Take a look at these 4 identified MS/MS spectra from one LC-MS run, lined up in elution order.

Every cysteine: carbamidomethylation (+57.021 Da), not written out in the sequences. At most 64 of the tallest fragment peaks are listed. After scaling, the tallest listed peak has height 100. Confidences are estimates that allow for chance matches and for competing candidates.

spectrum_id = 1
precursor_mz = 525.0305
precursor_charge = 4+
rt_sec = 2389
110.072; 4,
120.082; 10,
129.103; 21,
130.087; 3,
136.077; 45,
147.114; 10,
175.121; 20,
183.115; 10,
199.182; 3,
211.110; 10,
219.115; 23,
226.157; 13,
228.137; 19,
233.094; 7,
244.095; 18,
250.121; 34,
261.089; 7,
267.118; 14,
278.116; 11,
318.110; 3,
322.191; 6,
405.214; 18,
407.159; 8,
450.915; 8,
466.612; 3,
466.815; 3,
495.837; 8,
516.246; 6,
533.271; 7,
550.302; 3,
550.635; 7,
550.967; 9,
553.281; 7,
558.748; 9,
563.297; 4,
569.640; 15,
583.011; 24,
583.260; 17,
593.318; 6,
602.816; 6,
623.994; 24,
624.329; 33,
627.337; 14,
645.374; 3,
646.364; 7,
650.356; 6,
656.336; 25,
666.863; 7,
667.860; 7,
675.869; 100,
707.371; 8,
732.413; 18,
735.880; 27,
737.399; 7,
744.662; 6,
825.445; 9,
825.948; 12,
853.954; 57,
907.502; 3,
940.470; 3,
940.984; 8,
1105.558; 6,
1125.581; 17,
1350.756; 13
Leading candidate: INYGGEIPKSMYVRDQVK
Probability: 99%
Species: Homo sapiens
Order taken from the database: I1-N2, G5-E6, S10-M11, Y12-V13, R14-V17
Labelled peaks: 129.103 y1-H2O, 130.087 y1-NH3, 136.077 Imm-Y, 147.114 y1, 211.110 b2-NH3, 226.157 int(PK), 228.137 b2, 244.095 int(DQ), 250.121 int(NY-CO), 278.116 int(NY), 407.159 int(YGGE), 450.915 y11^3, 550.635 y14^3, 550.967 y14^3 M+1, 563.297 y9^2, 569.640 y15^3, 623.994 y16^3, 624.329 y16^3 M+1, 627.337 y10^2, 645.374 y5, 666.863 y11-H2O^2, 675.869 y11^2, 732.413 y12^2, 825.445 y14^2, 825.948 y14^2 M+1, 853.954 y15^2, 907.502 y7, 1125.581 y9

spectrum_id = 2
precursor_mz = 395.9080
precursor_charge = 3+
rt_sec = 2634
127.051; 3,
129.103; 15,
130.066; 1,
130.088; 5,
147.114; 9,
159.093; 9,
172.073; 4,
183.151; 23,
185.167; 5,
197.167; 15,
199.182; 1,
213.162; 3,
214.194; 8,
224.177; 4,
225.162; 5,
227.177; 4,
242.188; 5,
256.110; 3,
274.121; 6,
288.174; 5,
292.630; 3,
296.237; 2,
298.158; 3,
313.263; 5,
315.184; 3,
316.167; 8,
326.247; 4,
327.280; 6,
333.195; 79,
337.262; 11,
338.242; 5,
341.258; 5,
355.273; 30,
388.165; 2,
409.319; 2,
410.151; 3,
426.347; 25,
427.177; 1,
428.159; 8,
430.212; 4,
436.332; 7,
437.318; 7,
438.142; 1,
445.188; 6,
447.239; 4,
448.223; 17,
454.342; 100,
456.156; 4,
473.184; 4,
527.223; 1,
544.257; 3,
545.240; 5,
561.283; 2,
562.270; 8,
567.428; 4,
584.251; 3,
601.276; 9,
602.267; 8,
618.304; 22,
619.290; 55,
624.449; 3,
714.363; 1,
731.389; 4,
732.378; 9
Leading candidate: KIIVLGNN[Deamidated]WK
Probability: 85%
Next best: KIIVLGN[Deamidated]NWK - 10%
The doubt is over which residue is modified.
Species: Homo sapiens
Order taken from the database: K1-I2
Labelled peaks (best match): 129.103 y1-H2O, 130.088 y1-NH3, 147.114 y1, 159.093 Imm-W, 172.073 int(GN), 185.167 int(IV-CO), 199.182 int(II-CO), 213.162 int(IV), 214.194 a2, 224.177 b2-H2O, 225.162 b2-NH3, 227.177 int(II), 242.188 b2, 315.184 y2-H2O, 316.167 y2-NH3, 326.247 int(IIV), 327.280 a3, 333.195 y2, 337.262 b3-H2O, 355.273 b3, 426.347 a4, 430.212 y3-H2O, 436.332 b4-H2O, 437.318 b4-NH3, 448.223 y3, 454.342 b4, 473.184 int(GNN[Deamidated]W), 544.257 y4-H2O, 545.240 y4-NH3, 562.270 y4, 567.428 b5, 602.267 y5-NH3, 619.290 y5, 624.449 b6, 732.378 y6

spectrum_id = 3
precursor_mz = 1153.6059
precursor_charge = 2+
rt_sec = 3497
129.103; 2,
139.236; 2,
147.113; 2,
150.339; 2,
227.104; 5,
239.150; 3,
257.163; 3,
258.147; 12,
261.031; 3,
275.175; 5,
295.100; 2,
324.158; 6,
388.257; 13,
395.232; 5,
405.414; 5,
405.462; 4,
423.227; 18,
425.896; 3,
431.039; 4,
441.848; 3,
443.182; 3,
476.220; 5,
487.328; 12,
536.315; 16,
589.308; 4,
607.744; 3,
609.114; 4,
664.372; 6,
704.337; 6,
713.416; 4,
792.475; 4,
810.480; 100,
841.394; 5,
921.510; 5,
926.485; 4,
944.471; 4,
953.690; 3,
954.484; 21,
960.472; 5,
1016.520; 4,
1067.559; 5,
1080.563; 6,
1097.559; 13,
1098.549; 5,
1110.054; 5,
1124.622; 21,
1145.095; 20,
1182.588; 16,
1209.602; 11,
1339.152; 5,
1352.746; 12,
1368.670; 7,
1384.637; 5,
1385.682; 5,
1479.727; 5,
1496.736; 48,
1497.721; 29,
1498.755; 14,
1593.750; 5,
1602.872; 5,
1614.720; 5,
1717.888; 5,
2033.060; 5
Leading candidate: KTMDIDHILDWQPPEVIQK
Probability: 99%
Species: Homo sapiens
Order taken from the database: K1-D4, P14-E15
Labelled peaks: 129.103 y1-H2O, 147.113 y1, 227.104 int(PE), 257.163 y2-H2O, 258.147 y2-NH3, 275.175 y2, 324.158 int(PPE), 388.257 y3, 423.227 int(PPEV), 476.220 b4, 487.328 y4, 536.315 int(PPEVI), 589.308 b5, 664.372 int(PPEVIQ), 704.337 b6, 713.416 y6, 792.475 y7-H2O, 810.480 y7, 841.394 b7, 921.510 y8-NH3, 926.485 a8, 954.484 b8, 1016.520 b17^2, 1067.559 b9, 1080.563 b18^2, 1124.622 y9, 1145.095 precursor-NH3^2, 1182.588 b10, 1352.746 y11, 1368.670 b11, 1479.727 b12-NH3, 1496.736 b12, 1593.750 b13, 1602.872 y13, 1717.888 y14

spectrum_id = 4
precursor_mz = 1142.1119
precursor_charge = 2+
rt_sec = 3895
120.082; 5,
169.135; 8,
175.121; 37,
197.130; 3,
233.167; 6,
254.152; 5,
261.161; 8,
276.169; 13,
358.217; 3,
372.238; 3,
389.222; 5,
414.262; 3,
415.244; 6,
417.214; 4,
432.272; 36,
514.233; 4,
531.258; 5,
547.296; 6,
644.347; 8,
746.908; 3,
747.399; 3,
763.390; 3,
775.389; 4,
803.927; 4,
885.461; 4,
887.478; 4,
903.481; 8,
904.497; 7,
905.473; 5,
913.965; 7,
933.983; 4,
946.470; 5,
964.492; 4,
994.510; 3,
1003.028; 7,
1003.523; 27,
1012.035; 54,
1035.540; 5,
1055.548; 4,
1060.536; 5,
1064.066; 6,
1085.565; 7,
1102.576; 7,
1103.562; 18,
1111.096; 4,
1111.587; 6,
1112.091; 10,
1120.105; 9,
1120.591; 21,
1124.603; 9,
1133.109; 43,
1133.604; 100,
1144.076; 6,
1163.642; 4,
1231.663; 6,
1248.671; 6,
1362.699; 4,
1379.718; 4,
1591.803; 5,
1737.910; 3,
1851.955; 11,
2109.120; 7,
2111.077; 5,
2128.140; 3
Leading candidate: LFPVGYNLMKPFLSEDTRR
Probability: 99%
Species: Homo sapiens
Order taken from the database: P11-L13, S14-E15, T17-R18
Labelled peaks: 120.082 Imm-F, 169.135 int(PV-CO), 175.121 y1, 197.130 int(PV), 233.167 a2, 254.152 int(PVG), 261.161 b2, 358.217 b3, 414.262 y3-H2O, 415.244 y3-NH3, 417.214 int(PVGY), 432.272 y3, 531.258 int(PVGYN), 547.296 y4, 644.347 int(PVGYNL), 746.908 y12^2, 763.390 y6, 803.927 y13^2, 885.461 y14^2, 887.478 b8-NH3, 904.497 b8, 905.473 y15-NH3^2, 913.965 y15^2, 1003.028 y17-H2O^2, 1003.523 y17-NH3^2, 1012.035 y17^2, 1035.540 b9, 1085.565 y18^2, 1102.576 y9-H2O, 1103.562 y9-NH3, 1120.591 y9, 1133.109 precursor-H2O^2, 1133.604 precursor-NH3^2, 1163.642 b10, 1231.663 y10-NH3, 1248.671 y10, 1362.699 y11-NH3, 1379.718 y11, 1851.955 b16, 2109.120 b18

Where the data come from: Species sampled: Homo sapiens. Proteolysis was carried out with trypsin. Precursor fragmentation: HCD.